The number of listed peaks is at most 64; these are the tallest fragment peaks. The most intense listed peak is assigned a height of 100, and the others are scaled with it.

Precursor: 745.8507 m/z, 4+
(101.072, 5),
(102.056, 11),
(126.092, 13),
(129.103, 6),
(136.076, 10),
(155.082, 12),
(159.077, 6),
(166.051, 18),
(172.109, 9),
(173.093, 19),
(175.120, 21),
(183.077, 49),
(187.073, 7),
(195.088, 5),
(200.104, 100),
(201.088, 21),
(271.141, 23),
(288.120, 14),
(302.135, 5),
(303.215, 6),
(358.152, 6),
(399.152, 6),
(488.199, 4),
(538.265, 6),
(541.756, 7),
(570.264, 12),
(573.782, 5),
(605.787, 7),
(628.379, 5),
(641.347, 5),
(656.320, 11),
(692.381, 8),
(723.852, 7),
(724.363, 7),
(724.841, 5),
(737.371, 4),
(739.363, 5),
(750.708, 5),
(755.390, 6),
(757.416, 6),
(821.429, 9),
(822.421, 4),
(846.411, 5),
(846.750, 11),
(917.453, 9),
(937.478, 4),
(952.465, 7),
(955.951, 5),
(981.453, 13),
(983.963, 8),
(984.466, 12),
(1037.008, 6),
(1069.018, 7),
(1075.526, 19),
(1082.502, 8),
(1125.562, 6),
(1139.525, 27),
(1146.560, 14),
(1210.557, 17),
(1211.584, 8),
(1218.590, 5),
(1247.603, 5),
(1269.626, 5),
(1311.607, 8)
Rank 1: AQAETGEIK[+86.0004]GHYLNATAGTC[+57.0215]EEM[+15.9949]IKR, 0.90
Monoisotopic mass: 2979.3702 Da
Error: +1.2 ppm
Explained intensity: 76%
Backbone bonds with an ion: 12 of 25
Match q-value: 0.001
Residues whose order the peaks leave open: A1-Q2, E4-K9, G10-A15, E22-I24
Peak labels: 175.120 y1, 303.215 y2, 692.381 y5, 821.429 y6, 981.453 y7, 1082.502 y8, 541.756 y8²⁺, 1139.525 y9, 570.264 y9²⁺, 1210.557 y10, 605.787 y10²⁺, 1311.607 y11, 983.963 y17²⁺, 200.104 b2, 271.141 b3, 628.379 y5-CH4SO, 757.416 y6-CH4SO, 917.453 y7-CH4SO, 1075.526 y9-CH4SO, 538.265 y9-CH4SO²⁺, 1146.560 y10-CH4SO, 573.782 y10-CH4SO²⁺, 1247.603 y11-CH4SO, 183.077 b2-NH3, 172.109 a2, 155.082 internal AT-H2O, 159.077 internal TG, 173.093 internal AT, 187.073 internal GE, 195.088 internal GH, 201.088 internal AE, 288.120 internal ETG, 302.135 internal AET, 358.152 internal GHY, 101.072 imm. Q, 102.056 imm. E, 136.076 imm. Y, 822.421 y6 M+1, 984.466 y17²⁺ M+1

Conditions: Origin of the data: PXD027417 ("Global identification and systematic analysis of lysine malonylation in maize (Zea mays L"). Organism of origin: Zea mays. Sample conditions: strain: Qingnong-11; material: young leaves; time: four-leaf stage; setting: greenhouse, 25 °C; extract: anti-malonyllysine antibody enrichment of tryptic peptides. Digestion of the proteins employed trypsin. These are HCD spectra acquired on Q Exactive Plus.